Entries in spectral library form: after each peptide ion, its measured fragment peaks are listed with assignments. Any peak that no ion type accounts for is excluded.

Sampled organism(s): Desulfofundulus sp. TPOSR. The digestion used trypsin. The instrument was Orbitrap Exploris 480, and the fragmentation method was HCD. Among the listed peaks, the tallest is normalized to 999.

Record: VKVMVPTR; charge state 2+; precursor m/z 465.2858
702.40 (999) y6
603.33 (483) y5
415.75 (193) y7^2
228.17 (160) b2
472.29 (113) y4
373.22 (111) y3
327.24 (88) b3
175.12 (61) y1
356.19 (53) y3-NH3
830.49 (39) y7
407.24 (31) y7-NH3^2
309.23 (22) b3-H2O
211.15 (22) b2-NH3
458.28 (21) b4
231.12 (20) int(VM)
Confidence: 99%

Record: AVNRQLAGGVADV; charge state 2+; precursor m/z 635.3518
867.47 (999) b9
143.12 (576) a2
966.55 (403) b10
753.44 (376) b7
171.11 (312) b2
938.55 (312) a10
233.11 (309) y2
1037.59 (280) b11
682.40 (259) b6
187.07 (213) int(AD)
118.09 (171) y1
810.46 (148) b8
1152.62 (141) b12
434.25 (138) b9^2
1009.60 (136) a11
186.12 (118) int(VN-CO)
304.15 (101) y3
654.41 (89) a6
242.15 (85) int(QL)
214.12 (81) int(VN)
569.32 (78) b5
725.45 (73) a7
285.16 (72) b3
Confidence: 99%